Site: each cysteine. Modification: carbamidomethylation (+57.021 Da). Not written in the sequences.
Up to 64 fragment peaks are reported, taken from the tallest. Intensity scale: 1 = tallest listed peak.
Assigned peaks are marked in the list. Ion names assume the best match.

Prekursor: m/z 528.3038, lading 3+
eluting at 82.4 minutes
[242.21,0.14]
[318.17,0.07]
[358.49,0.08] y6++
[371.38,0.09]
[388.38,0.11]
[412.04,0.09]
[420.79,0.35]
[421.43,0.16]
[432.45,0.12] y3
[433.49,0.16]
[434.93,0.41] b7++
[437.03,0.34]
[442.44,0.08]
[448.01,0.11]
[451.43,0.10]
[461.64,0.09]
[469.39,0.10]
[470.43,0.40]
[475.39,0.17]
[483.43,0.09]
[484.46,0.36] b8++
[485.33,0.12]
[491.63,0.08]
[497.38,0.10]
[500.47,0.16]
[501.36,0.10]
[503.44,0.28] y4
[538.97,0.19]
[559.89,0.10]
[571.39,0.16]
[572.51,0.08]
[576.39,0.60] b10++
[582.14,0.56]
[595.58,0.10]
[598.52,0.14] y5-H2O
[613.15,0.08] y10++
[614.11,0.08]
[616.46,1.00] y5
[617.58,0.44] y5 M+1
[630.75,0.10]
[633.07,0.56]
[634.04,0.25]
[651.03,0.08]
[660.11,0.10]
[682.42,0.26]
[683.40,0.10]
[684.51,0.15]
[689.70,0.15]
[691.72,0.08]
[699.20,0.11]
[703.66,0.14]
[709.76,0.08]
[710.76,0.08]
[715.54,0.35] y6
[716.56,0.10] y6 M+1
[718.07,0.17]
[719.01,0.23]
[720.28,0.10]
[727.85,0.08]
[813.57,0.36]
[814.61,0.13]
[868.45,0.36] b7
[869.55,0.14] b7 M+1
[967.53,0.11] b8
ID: RTTHPQFVIATRR
Estimated probability: 45%
Close rivals: none of these (prob. 55%)
Measured neutral mass: 1581.890 Da

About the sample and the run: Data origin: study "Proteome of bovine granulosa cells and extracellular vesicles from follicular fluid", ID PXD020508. The sample analysed here came from Bos taurus. Experimental condition: material: granulosa cells; setting: small antral follicles 3-6 mm; extract: SDS-PAGE 10 bands, in-gel trypsin digest. The sample was digested using trypsin. Instrument of acquisition: LTQ Orbitrap Velos. Fragment m/z values are accurate only to about 0.5.